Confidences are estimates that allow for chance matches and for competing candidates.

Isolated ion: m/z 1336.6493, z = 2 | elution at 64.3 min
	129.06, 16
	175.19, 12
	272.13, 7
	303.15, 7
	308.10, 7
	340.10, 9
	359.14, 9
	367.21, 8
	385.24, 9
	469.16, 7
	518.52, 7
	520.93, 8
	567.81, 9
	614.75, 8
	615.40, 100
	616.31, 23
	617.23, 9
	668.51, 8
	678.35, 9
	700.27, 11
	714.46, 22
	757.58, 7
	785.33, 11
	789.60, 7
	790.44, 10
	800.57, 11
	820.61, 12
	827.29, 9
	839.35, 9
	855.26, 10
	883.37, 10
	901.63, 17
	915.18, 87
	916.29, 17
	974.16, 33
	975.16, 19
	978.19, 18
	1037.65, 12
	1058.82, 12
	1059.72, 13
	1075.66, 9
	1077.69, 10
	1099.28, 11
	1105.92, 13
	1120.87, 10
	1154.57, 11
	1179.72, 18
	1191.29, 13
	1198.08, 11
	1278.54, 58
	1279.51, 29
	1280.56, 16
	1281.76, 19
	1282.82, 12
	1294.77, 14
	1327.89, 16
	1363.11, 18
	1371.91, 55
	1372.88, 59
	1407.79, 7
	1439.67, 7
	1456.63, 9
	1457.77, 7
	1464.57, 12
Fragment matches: 518.52 y4; 615.40 y5 +P; 714.46 y6 +V; 827.29 y7 +L; 1037.65 y9 +PL; 1099.28 y19^2+; 820.61 b7; 1077.69 b9 +KE; 668.51 b11^2+ +EE; 129.06 y1-H2O; 789.60 y14-H2O^2+; 359.14 b3-H2O; 678.35 a6; 1327.89 parent-H2O^2+; 616.31 y5 M+1
Best candidate: FTQVDDNKEEEGENPLLVPLEEK, strong
Calculated monoisotopic mass: 2671.2865 Da
Mass error: -0.9 ppm
Matched intensity: 25%
Bond coverage: 9 of 22
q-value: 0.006
Measured neutral mass: 2671.284 Da

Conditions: The sample analysed here came from Mus musculus. Recorded for this sample: strain: TX1072 female embryonic stem cell line or derived clone; material: embryonic stem cell nuclear extract; extract: anti-FLAG immunoprecipitation, on-bead digest. The digestion used trypsin. Run on Orbitrap Fusion, fragmented with HCD. Fragment m/z values are accurate only to about 0.5.